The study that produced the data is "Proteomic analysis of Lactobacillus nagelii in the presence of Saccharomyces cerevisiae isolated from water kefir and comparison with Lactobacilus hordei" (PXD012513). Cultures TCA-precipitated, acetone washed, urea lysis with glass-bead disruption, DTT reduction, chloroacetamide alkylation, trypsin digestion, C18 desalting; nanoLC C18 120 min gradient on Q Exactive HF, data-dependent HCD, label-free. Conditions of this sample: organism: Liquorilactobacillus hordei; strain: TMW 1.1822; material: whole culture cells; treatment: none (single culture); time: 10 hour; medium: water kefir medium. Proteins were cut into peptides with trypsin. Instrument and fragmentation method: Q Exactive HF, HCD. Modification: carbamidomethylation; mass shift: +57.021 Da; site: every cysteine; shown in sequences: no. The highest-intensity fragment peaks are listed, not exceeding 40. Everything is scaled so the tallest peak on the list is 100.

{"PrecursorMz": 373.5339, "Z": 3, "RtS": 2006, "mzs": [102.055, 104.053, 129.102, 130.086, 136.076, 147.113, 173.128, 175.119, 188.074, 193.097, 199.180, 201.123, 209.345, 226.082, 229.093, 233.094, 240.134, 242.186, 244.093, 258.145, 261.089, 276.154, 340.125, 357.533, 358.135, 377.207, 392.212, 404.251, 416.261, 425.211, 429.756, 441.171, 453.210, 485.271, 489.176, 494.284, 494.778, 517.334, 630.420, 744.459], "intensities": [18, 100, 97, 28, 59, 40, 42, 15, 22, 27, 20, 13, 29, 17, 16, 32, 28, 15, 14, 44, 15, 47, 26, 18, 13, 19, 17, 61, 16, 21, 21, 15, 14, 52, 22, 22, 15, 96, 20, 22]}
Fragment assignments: y1 (147.11); y2 (276.15); y3 (404.25); y4 (517.33); y5 (630.42); y6 (744.46); y7++ (429.76); y8++ (494.28); b2 (261.09); b4 (489.18); y1-H2O (129.10); y1-NH3 (130.09); y2-H2O (258.15); y8-H2O++ (485.27); a2 (233.09); internal EN-H2O (226.08); internal NN (229.09); internal IK (242.19); internal EN (244.09); internal ENN-H2O (340.13); internal ENN (358.14); Imm-E (102.06); Imm-M (104.05)
First choice: MENNIIKEK
Reliability: 0.99
Modifications: none
Formula: C47H83N13O16S
Calculated monoisotopic mass: 1117.5801 Da
Precursor mass error: -0.2 ppm
Backbone bonds with an ion: 8 of 8
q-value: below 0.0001
Source protein: Ribonuclease R (rnr, A0A3S6QMY6)
Observed mass: 1117.580 Da